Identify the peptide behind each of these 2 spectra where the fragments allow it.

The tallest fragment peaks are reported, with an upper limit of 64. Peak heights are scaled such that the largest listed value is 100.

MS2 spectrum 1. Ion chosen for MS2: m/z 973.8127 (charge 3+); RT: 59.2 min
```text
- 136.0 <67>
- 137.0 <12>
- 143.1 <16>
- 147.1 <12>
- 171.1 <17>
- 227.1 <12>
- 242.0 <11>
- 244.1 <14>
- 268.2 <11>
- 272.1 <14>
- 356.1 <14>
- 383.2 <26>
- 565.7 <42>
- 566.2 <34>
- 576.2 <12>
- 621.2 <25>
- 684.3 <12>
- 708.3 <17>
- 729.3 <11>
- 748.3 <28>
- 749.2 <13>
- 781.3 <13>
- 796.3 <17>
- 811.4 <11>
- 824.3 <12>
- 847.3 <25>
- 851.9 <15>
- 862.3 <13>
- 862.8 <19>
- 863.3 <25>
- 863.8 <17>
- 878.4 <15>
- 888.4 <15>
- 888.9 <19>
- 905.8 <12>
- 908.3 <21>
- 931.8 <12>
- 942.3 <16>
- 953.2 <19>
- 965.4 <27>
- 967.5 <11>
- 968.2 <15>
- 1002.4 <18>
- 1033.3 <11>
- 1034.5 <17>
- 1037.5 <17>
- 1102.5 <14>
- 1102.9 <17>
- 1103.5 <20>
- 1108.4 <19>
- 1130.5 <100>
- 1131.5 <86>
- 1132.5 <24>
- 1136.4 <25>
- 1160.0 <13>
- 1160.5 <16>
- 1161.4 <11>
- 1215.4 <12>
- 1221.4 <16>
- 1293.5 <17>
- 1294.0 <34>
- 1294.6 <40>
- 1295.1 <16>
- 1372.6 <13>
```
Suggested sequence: GIYPAVDPLDSTSTMLQPSVVGDEHYK - 90%
Calculated monoisotopic mass: 2918.4008 Da
Explained intensity: 40%
Backbone bonds with an ion: 10 of 26
Measured neutral mass: 2918.416 Da
Explained peaks: 136.0 immonium Y, 143.1 a2, 147.1 y1, 171.1 b2, 565.7 y10++, 576.2 y4, 748.3 y6, 749.2 y6 M+1, 847.3 y7, 908.3 b9-H2O, 1033.3 y9, 1037.5 b20++, 1102.9 y20++, 1130.5 y10, 1131.5 y10 M+1, 1160.5 y21++, 1294.0 y24++

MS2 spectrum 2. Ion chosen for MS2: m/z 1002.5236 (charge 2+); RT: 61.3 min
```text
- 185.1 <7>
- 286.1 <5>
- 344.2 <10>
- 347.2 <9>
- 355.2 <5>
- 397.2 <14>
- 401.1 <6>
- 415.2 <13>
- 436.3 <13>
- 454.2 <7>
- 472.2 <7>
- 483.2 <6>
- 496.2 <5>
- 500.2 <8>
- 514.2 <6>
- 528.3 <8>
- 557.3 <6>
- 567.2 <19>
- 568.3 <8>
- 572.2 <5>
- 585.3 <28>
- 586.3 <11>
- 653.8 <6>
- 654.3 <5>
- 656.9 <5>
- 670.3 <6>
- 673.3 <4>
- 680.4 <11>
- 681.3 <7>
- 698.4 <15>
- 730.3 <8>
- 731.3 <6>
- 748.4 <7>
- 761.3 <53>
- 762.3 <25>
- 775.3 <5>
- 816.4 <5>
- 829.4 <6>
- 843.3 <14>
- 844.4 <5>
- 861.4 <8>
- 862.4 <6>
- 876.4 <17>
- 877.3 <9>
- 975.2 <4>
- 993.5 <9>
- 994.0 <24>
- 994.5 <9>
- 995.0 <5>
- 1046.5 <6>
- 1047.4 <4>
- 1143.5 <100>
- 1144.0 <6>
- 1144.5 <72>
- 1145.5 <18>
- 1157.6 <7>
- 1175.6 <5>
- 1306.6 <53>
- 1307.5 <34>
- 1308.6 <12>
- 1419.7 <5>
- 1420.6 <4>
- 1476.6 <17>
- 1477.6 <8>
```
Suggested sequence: AISE(me)LGIYPAVDPLDSSSR - 75%
Measured neutral mass: 2003.033 Da
Explained peaks: 185.1 b2, 397.2 b4-H2O, 415.2 b4, 436.3 y4, 500.2 a5, 528.3 b5, 557.3 a6, 567.2 b6-H2O, 568.3 b6-H2O M+1, 572.2 y11++, 585.3 b6, 586.3 b6 M+1, 653.8 y12++, 670.3 a7, 680.4 b7-H2O, 698.4 b7, 761.3 y7, 762.3 y7 M+1, 843.3 b8-H2O, 861.4 b8, 876.4 y8, 877.3 y8 M+1, 993.5 precursor-H2O++, 994.5 precursor-NH3++, 1046.5 y10, 1047.4 y10 M+1, 1143.5 y11, 1306.6 y12, 1307.5 y12 M+1, 1419.7 y13, 1420.6 y13 M+1, 1476.6 y14, 1477.6 y14 M+1

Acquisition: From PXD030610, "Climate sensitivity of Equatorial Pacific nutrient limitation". Surface-seawater microbial communities were sampled at five major sites along a tropical Pacific transect running from iron-limited to nitrogen-limited waters, alongside nutrient-addition bioassays and fluorescence measurements. The metaproteomes, focused on Prochlorococcus nutrient-stress and photosystem proteins, were compared across the iron-to-nitrogen limitation transition. Experimental condition: organism: marine plankton community; material: filtered near-surface seawater particles. Proteins were cut into peptides with trypsin. MS/MS acquired on Orbitrap Fusion. The fragment scans are low resolution (about ±0.5 m/z).